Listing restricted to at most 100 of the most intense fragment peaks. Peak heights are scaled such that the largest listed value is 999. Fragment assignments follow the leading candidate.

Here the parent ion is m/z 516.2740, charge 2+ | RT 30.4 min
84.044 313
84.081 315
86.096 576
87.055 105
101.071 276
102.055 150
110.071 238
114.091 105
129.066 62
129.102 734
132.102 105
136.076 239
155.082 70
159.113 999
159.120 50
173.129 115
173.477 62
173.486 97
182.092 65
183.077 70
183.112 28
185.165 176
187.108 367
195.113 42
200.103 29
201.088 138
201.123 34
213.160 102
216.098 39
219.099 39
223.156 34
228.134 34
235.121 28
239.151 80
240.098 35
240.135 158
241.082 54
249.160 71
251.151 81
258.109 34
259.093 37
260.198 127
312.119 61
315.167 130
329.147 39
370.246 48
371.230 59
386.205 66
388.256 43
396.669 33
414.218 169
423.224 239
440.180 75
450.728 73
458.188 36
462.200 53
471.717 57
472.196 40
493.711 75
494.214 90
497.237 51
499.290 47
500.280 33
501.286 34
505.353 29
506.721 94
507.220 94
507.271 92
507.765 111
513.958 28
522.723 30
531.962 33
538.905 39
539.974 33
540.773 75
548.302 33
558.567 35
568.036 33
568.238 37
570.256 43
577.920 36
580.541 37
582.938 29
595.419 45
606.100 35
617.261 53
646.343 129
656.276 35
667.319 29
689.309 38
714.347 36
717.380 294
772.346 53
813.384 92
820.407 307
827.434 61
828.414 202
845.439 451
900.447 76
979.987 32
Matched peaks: 132.102 [y_1 +L], 260.198 [y_2 +K], 388.256 [y_3 +Q], 646.343 [y_5 +EE], 717.380 [y_6 +A], 845.439 [y_7 +Q], 423.224 [y_7++], 187.108 [b_2 +SV], 315.167 [b_3 +Q], 386.205 [b_4 +A], 772.346 [b_7 +EEQ], 900.447 [b_8 +K], 450.728 [b_8++], 114.091 [y_1-H2O], 370.246 [y_3-H2O], 371.230 [y_3-NH3], 499.290 [y_4-H2O], 827.434 [y_7-H2O], 828.414 [y_7-NH3], 414.218 [y_7-H2O++], 497.237 [b_5-H2O], 159.113 [a_2], 507.271 [precursor-H2O++], 507.765 [precursor-NH3++], 183.077 [internal AE-H2O], 200.103 [internal QA], 201.088 [internal AE], 228.134 [internal VQ], 240.098 [internal EQ-H2O], 241.082 [internal EE-H2O], 258.109 [internal EQ], 259.093 [internal EE], 329.147 [internal QAE], 458.188 [internal QAEE], 84.044 [E-H2O immonium], 84.081 [K-NH3 immonium], 86.096 [L/I immonium], 101.071 [Q immonium], 102.055 [E immonium]
Call: SVQAEEQKL
Confidence: almost certain
PTMs: none
Precursor mass error: +3.8 ppm
Bond coverage: 6 of 8
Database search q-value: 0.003
Organism: Homo sapiens
Order not shown by the fragments: S1-V2

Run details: Taxon: Homo sapiens. Recorded for this sample: run type: fraction series; strain: SK-N-MC expressing HLA-A*02:01; material: cells; health: Ewing sarcoma; treatment: interferon gamma; dose: 100 IU/mL; time: 24 h; extract: HLA class I peptides (bb7.2 immunoprecipitation); fraction: 1. The peptides went into the measurement without being digested by a protease. Acquisition details: instrument Orbitrap Fusion, fragmentation HCD.